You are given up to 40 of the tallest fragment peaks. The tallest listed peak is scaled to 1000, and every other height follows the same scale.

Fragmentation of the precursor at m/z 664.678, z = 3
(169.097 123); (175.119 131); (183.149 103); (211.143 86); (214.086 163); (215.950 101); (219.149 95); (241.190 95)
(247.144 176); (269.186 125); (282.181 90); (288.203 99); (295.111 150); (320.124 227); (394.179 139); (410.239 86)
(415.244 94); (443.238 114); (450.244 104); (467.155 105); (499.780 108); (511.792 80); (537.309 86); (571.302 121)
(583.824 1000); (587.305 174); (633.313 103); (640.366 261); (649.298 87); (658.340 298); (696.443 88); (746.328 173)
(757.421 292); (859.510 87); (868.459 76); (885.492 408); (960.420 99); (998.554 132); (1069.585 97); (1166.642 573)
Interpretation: GDFM(+15.99)FVIPALQVAHFQR - confident
Intensity explained: 66%
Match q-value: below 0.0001
Measured neutral mass: 1991.012 Da
Order not fixed by the main ion series: G1-F3, F5-V6, Q11-V12, F15-Q16
Ion assignments: [(169.097, "int PA"), (175.119, "y1+"), (183.149, "int IP-CO"), (211.143, "int IP"), (219.149, "int FV-CO"), (247.144, "int FV"), (282.181, "int IPA"), (295.111, "int FM(+15.99)"), (320.124, "b3+"), (394.179, "int M(+15.99)FV"), (410.239, "int PALQ"), (443.238, "y7++"), (450.244, "y3+"), (467.155, "b4+"), (499.780, "y8++"), (583.824, "y10++"), (587.305, "y4+"), (640.366, "y11++"), (649.298, "b6-CH4SO+"), (658.340, "y5+"), (998.554, "y8+"), (1069.585, "y9+"), (1166.642, "y10+")]

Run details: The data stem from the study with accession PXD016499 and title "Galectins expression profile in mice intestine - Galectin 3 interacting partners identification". Origin (species): Mus musculus. Jejunum enterocyte lysates (Triton X-100/NP40); lactose-agarose pull-down with on-bead trypsin/LysC digestion, or Gal3-His Ni-NTA pull-down, SDS-PAGE band, in-gel digestion, StageTip desalting; nanoLC-MS/MS on Q Exactive HF-X or Orbitrap Fusion. Sample conditions: strain: C57BL/6; material: jejunum enterocytes. Peptides were generated by digestion with trypsin. Fragmentation mode: HCD.